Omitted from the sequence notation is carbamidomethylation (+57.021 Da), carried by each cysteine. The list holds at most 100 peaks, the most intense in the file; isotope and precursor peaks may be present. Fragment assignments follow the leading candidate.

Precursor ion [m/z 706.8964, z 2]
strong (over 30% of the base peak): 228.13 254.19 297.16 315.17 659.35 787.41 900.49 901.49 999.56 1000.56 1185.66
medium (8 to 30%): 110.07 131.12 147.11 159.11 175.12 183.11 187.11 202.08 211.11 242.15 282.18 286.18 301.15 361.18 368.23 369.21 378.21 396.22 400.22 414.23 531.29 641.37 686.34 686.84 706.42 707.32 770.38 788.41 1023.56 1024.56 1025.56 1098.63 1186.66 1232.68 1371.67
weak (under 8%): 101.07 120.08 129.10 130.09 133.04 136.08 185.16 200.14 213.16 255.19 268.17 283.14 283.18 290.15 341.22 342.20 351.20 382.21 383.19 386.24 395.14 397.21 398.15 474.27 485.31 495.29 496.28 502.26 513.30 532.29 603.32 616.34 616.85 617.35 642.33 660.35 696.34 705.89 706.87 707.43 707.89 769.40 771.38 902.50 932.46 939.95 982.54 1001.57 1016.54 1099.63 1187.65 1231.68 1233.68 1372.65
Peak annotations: 175.12 y1, 290.15 y2, 361.18 y3, 474.27 y4, 531.29 y5, 659.35 y6, 787.41 y7, 900.49 y8, 999.56 y9, 1098.63 y10, 1185.66 y11, 228.13 b2, 315.17 b3, 414.23 b4, 513.30 b5, 642.33 y6-NH3, 769.40 y7-H2O, 770.38 y7-NH3, 211.11 b2-NH3, 297.16 b3-H2O, 396.22 b4-H2O, 495.29 b5-H2O, 496.28 b5-NH3, 200.14 a2, 386.24 a4, 485.31 a5, 159.11 int(SV-CO), 185.16 int(VL-CO), 187.11 int(SV), 202.08 int(NS), 213.16 int(VL), 242.15 int(LQ), 268.17 int(SVV-H2O), 283.14 int(NSV-H2O), 286.18 int(SVV), 301.15 int(NSV), 341.22 int(VLQ), 400.22 int(NSVV), 101.07 imm Q, 532.29 y5 M+1, 660.35 y6 M+1, 771.38 y7-NH3 M+1, 788.41 y7 M+1, 901.49 y8 M+1, 902.50 y8 M+2, 1000.56 y9 M+1, 1001.57 y9 M+2, 1099.63 y10 M+1, 1186.66 y11 M+1
Proposed sequence: LNSVVLQQGLADR
Estimated confidence: 99%
Modified residues: none
Monoisotopic mass: 1411.7783 Da
Error: -0.1 ppm
Explained intensity: 67%
Backbone bonds with an ion: 11 of 12
Protein match: Mitochondrial chaperone BCS1 (BCS1L, Q9Y276)
Organism: Homo sapiens
Precursor neutral mass: 1411.778 Da
Order taken from the database: L1-N2

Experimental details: organism=Homo sapiens. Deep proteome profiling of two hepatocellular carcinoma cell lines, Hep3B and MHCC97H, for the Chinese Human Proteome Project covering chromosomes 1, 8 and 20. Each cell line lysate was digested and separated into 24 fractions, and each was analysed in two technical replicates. Sample details: run type: fraction series; strain: Hep3B; material: cells; health: hepatocellular carcinoma; method: Q Exactive, data-dependent LC-MS/MS; fraction: fraction 8. Fragmentation method: HCD.